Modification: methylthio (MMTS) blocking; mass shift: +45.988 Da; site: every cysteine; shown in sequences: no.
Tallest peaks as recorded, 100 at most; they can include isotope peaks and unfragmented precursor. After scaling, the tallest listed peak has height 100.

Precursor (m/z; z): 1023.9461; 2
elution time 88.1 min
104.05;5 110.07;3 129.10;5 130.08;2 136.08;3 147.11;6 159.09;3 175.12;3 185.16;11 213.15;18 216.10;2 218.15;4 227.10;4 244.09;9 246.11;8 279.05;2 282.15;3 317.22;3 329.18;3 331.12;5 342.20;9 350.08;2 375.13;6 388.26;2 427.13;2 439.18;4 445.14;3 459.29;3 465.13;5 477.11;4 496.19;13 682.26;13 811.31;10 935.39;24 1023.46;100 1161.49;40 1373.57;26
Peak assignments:
y1	147.11
y3	317.22
y4	388.26
y5	459.29
y9	935.39
y11	1161.49
y13	1373.57
y1-H2O	129.10
a2	185.16
NE-CO internal	216.10
PE internal	227.10
NE internal	244.09
NES internal	331.12
MNE internal	375.13
PDPE internal	439.18
PDCD internal	477.11
imm(M)	104.05
Rank 1: VLMNESPDPEPDCDAAAVK (prob. 0.90)
Monoisotopic mass: 2045.8744 Da; Share of listed intensity explained: 43%; Cleavages seen: 7 of 18; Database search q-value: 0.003; Protein: Trafficking protein particle complex subunit 11 (TRAPPC11, Q5ZI89); Protein positions: 541-559; Organism: Gallus gallus; Stretches of unproven order: V1-S6, P7-D8, P9-E10, P11-D14, A17-V18

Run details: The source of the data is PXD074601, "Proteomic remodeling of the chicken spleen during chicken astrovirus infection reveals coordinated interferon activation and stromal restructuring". In terms of species, the sample is from Gallus gallus. Conditions of this sample: strain: specific-pathogen-free White Leghorn; material: spleen; time: 4 days post-infection. For digestion, trypsin was used. Spectrometer: Q Exactive.